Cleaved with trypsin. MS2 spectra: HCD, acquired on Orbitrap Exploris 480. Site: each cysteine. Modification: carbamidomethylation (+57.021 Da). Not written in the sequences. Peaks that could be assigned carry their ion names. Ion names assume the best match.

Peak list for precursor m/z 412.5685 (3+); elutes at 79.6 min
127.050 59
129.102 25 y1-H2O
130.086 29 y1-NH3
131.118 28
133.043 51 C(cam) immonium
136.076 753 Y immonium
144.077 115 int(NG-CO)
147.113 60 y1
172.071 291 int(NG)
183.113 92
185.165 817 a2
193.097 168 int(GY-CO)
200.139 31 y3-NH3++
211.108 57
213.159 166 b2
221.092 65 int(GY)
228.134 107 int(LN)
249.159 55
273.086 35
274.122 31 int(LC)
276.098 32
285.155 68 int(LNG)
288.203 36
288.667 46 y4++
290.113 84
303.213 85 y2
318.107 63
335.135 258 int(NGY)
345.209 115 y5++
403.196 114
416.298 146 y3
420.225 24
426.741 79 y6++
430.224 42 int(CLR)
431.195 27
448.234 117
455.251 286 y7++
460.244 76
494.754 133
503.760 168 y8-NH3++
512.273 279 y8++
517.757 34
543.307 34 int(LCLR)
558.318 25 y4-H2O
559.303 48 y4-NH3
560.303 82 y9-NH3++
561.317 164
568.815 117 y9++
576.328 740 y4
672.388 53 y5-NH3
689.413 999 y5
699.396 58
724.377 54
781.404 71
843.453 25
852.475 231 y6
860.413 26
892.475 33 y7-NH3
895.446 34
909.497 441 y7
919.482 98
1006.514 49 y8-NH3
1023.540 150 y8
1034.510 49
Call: VLNGYLCLRK (0.99)
Formula: C55H94N16O14S
Mass error: -1.6 ppm
Matched intensity: 82%
Termini: one end was not made by the enzyme
Stretches of unproven order: none